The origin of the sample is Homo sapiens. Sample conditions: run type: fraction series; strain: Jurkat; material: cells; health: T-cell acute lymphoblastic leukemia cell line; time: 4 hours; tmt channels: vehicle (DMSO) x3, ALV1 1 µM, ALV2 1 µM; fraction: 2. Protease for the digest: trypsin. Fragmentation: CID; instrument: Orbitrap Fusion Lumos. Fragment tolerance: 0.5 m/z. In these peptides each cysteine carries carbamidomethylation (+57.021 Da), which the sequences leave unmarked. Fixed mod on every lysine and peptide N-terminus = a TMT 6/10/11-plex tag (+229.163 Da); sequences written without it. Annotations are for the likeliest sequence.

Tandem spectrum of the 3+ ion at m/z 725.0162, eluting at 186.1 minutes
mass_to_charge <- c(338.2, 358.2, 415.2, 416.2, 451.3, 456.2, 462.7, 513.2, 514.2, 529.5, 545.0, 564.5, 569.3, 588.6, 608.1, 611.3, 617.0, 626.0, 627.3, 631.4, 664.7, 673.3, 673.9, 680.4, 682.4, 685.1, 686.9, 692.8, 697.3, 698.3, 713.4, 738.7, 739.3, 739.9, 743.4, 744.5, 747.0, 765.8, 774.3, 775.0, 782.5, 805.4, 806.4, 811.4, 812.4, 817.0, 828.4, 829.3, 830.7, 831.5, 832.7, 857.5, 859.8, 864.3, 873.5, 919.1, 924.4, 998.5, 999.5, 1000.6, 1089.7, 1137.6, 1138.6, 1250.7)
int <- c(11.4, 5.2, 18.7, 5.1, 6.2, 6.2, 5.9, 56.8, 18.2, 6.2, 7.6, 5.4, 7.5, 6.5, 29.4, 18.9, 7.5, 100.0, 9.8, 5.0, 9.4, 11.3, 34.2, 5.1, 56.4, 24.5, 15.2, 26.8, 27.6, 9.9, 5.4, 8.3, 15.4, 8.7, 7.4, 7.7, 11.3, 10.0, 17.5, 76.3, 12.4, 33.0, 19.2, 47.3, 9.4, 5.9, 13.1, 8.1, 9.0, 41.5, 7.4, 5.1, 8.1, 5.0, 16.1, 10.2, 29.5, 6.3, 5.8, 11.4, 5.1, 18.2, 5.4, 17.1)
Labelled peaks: 513.2 is y4, 805.4 is b6, 924.4 is y8-17, 697.3 is y6, 692.8 is parent-98^3, 685.1 is y12^2, 806.4 is b6 iso1, 415.2 is y4-98, 514.2 is y4 iso1, 774.3 is b13^2, 739.3 is b12^2, 828.4 is y7, 673.3 is b11^2, 698.3 is y6 iso1, 627.3 is y11-18^2, 859.8 is b15^2, 829.3 is y7 iso1, 617.0 is b10^2, 998.5 is y9, 456.2 is y3, 358.2 is y3-98, 416.2 is y4-98 iso1, 631.4 is b4
Putative peptide: SSLNSSPWSGLMALGNS(+79.97)R (98%)
Formula: C86[13C]4H147N25[15N]O32PS
Calculated mass: 2172.0238 Da
Mass error: +1.4 ppm
Taxon: Homo sapiens
Observed mass: 2172.027 Da